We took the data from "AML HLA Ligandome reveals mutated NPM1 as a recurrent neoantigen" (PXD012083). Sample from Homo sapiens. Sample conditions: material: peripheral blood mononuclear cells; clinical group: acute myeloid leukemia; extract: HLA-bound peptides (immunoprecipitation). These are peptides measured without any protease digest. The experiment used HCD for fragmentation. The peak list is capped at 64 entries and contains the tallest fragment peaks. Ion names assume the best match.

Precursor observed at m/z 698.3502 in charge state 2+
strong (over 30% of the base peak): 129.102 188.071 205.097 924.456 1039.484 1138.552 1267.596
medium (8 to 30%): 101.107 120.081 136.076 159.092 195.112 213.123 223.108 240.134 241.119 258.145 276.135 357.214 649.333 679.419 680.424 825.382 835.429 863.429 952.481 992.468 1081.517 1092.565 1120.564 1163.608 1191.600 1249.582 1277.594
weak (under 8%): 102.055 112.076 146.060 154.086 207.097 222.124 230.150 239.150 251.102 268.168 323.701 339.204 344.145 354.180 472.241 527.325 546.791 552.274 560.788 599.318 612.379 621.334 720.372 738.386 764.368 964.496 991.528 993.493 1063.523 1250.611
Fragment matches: 205.097 is y1 +W; 276.135 is y2 +A; 825.382 is y6; 924.456 is y7 +V; 1039.484 is y8 +D; 1138.552 is y9 +V; 1267.596 is y10 +E; 258.145 is b2 +KE; 357.214 is b3 +V; 472.241 is b4 +D; 991.528 is b8; 1120.564 is b9 +E; 560.788 is b9²⁺; 1191.600 is b10 +A; 1249.582 is y10-H2O; 240.134 is b2-H2O; 241.119 is b2-NH3; 339.204 is b3-H2O; 552.274 is b9-NH3²⁺; 101.107 is a1; 230.150 is a2; 1092.565 is a9; 1163.608 is a10; 344.145 is EVD internal; 102.055 is Imm-E; 136.076 is Imm-Y; 159.092 is Imm-W
Best match: KEVDVRYTEAW (prob. 99%)
Elemental formula: C63H94N16O20
Error: +2.0 ppm
Backbone bonds with an ion: 8 of 10
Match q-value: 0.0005
Taxon: Homo sapiens
Precursor neutral mass: 1394.686 Da
Residues the ladder does not order: R6-T8